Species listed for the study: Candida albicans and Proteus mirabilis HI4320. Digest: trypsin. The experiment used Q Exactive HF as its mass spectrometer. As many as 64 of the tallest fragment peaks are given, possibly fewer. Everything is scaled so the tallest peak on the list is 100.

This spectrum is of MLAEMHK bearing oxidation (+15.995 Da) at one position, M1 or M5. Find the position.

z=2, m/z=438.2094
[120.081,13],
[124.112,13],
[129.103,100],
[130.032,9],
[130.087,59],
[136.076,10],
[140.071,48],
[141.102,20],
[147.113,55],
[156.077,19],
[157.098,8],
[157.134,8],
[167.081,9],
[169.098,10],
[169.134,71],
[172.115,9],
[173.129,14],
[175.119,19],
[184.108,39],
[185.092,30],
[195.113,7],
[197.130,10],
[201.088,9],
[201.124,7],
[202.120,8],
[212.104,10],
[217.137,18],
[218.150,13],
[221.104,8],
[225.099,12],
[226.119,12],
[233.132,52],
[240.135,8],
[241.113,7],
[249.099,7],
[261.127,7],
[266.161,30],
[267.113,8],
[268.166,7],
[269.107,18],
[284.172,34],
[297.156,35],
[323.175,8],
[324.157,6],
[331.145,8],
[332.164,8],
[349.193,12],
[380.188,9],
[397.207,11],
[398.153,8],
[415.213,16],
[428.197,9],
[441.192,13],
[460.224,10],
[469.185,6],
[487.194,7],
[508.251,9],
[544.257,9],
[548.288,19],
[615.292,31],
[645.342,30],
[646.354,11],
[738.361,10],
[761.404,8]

The site is M1, that is, M(ox)LAEMHK. Judged by y3 at 415.213, y4 at 544.257 and y5 at 615.292, the fit is to M1 and not to M5.

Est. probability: 99%
Annotated peaks:
ion	m/z
y1-H2O	129.103
y1-NH3	130.087
y1	147.113
b2-CH4SO	197.130
a2	233.132
b2	261.127
y2-H2O	266.161
b3-CH4SO	268.166
y2	284.172
b3	332.164
b4-CH4SO	397.207
internal EMH	398.153
y3	415.213
internal AEMH	469.185
y4	544.257
y5	615.292